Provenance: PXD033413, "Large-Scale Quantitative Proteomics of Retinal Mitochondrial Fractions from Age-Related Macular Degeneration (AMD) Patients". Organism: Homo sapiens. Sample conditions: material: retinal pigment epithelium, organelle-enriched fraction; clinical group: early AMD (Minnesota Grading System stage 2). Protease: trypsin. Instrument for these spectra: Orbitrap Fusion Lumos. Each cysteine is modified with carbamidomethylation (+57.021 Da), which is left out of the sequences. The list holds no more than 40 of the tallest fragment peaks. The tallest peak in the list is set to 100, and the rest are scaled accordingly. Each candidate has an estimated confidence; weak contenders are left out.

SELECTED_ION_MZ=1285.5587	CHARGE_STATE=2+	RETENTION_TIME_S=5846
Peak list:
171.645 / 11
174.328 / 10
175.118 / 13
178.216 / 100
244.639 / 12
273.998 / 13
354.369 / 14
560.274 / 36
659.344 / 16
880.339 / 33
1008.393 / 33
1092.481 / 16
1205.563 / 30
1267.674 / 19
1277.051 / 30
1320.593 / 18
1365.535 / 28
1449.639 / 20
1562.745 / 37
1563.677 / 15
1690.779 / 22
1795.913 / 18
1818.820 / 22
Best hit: (pyro)-QQNTCHQQLEDLCSWVGQAER 99%
Molecular formula: C105H160N34O38S2; Monoisotopic mass: 2569.1074 Da; Precursor mass error: -1.8 ppm; Bond coverage: 10 of 20; From protein: Microtubule-actin cross-linking factor 1, isoforms 1/2/3/4/5 (MACF1, Q9UPN3); Residues: 3615-3635; Precursor neutral mass: 2569.103 Da; Order taken from the database: Q1-H6, C13-W15, G17-E20
Explained peaks:
| m/z | ion |
|---|---|
| 175.118 | y1 |
| 560.274 | y5 |
| 659.344 | y6 |
| 1092.481 | y9 |
| 1205.563 | y10 |
| 1320.593 | y11 |
| 1449.639 | y12 |
| 1562.745 | y13 |
| 1690.779 | y14 |
| 1818.820 | y15 |
| 880.339 | b7 |
| 1008.393 | b8 |
| 1365.535 | b11 |
| 1277.051 | precursor-NH3 2+ |